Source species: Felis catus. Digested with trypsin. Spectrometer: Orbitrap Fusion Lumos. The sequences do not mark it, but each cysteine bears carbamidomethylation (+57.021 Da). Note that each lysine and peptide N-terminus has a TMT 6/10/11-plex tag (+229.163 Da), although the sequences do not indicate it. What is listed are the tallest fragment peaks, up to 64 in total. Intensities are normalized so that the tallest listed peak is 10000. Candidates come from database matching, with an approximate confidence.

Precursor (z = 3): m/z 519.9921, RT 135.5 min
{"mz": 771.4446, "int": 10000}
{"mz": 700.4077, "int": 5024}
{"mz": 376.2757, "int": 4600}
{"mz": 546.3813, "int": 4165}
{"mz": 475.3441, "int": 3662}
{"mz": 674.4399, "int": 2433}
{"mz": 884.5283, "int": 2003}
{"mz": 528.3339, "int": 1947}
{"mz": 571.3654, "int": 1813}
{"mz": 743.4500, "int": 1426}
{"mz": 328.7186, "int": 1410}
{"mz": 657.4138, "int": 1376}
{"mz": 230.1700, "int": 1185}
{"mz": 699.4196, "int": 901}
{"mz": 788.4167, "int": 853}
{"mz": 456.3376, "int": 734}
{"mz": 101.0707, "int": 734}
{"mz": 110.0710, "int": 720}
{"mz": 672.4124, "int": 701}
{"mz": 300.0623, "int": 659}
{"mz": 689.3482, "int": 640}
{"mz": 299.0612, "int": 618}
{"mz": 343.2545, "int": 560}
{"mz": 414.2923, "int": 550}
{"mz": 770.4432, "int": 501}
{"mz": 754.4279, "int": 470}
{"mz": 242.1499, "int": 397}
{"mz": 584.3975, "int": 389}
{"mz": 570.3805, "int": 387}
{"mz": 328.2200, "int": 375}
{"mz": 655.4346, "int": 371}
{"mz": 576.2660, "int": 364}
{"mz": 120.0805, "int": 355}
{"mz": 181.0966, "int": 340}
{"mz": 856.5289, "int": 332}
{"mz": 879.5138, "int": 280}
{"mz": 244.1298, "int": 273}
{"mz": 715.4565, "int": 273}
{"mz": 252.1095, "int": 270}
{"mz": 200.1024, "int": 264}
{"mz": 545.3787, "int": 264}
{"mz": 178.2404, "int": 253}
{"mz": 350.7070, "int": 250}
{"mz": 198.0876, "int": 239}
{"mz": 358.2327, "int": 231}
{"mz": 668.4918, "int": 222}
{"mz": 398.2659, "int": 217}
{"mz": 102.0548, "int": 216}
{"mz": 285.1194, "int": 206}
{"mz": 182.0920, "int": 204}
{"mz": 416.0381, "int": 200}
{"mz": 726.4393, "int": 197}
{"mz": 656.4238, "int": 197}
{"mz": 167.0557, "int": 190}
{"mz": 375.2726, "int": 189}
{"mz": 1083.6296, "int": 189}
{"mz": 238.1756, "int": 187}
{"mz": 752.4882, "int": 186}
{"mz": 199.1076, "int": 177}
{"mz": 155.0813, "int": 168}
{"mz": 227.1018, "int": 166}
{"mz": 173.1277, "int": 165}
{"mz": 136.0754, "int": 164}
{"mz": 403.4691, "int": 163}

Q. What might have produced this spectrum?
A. {"LLDEAIQAVK": "very high, 99%"}

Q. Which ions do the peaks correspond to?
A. Imm-Q = 101.0707, Imm-E = 102.0548, internal-QA = 200.1024, whole tag = 230.1700, y_2++ = 238.1756, internal-IQ = 242.1499, b_1 = 343.2545, y_1 = 376.2757, b_2 = 456.3376, y_2 = 475.3441, y_3 = 546.3813, b_3 = 571.3654, y_4-NH3 = 657.4138, a_4 = 672.4124, y_4 = 674.4399, b_4 = 700.4077, a_5 = 743.4500, b_5 = 771.4446, a_6 = 856.5289, b_6 = 884.5283, b_8 = 1083.6296

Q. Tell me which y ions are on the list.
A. y1, y2, y3 and y4.